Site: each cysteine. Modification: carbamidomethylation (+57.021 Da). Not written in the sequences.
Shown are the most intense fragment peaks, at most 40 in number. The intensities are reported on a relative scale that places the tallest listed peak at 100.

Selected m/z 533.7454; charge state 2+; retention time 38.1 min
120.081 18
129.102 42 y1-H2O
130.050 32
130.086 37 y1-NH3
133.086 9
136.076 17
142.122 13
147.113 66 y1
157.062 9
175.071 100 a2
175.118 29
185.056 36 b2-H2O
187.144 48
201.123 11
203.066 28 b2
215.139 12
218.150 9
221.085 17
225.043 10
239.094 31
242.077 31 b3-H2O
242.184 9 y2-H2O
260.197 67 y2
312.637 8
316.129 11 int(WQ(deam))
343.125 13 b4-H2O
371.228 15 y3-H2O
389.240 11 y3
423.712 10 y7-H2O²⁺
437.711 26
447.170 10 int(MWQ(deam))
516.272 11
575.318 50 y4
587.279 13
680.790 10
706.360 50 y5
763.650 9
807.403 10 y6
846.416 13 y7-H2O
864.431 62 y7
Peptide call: DSGTMWQ(deam)LK, secure, 99%
Calculated mass: 1065.4801 Da
Precursor mass error: -3.6 ppm
Share of listed intensity explained: 66%
Cleavages seen: 7 of 8
Source protein: U3 small nucleolar RNA-associated protein 6 homolog (UTP6, Q9NYH9)
Position in protein: 401-409
Taxon: Homo sapiens
Measured neutral mass: 1065.476 Da

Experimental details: Taxon: Homo sapiens. The enzyme used for digestion was trypsin. Fragmentation technique: HCD.